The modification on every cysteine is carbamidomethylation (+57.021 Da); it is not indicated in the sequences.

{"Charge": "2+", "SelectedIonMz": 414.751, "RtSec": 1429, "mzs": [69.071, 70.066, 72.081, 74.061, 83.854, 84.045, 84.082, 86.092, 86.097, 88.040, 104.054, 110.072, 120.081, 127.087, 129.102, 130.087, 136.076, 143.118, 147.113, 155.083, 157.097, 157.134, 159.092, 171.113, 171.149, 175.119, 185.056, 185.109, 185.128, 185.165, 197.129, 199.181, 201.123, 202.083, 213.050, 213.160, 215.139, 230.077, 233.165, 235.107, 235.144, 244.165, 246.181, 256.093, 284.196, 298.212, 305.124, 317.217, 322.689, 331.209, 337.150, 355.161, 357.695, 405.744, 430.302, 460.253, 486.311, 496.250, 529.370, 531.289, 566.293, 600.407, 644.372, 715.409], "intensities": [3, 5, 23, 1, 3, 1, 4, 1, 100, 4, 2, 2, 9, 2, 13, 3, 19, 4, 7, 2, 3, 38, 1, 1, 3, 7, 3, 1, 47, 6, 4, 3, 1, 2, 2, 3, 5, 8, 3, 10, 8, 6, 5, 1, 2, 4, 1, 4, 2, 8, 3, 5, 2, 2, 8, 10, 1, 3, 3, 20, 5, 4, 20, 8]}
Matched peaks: y1 at 175.119; y3 at 331.209; y4 at 460.253; y5 at 531.289; y6 at 644.372; y6^2 at 322.689; y7 at 715.409; b2 at 185.128; b3 at 298.212; a2 at 157.134; precursor-H2O^2 at 405.744; internal-GV-CO at 129.102; internal-GV at 157.097; imm V at 72.081; imm E-H2O at 84.045; imm L/I at 86.097
Hits:
#1 IALAEGVR, 99%
Modified residues: none | Elemental formula: C36H65N11O11 | Bond coverage: 6 of 7 | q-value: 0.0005 | From protein: 26S proteasome non-ATPase regulatory subunit 1 (PSYICH_LOCUS12569, A0A9P0D726) | Location: 114-121 | Organism: Psylliodes chrysocephalus

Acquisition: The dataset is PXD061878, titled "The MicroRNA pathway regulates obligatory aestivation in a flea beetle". The origin of the sample is Psylliodes chrysocephalus. Conditions of this sample: material: whole body, adult females (pool of 4). Proteins were proteolysed with trypsin. The spectra come from Q Exactive, and fragmentation was by HCD.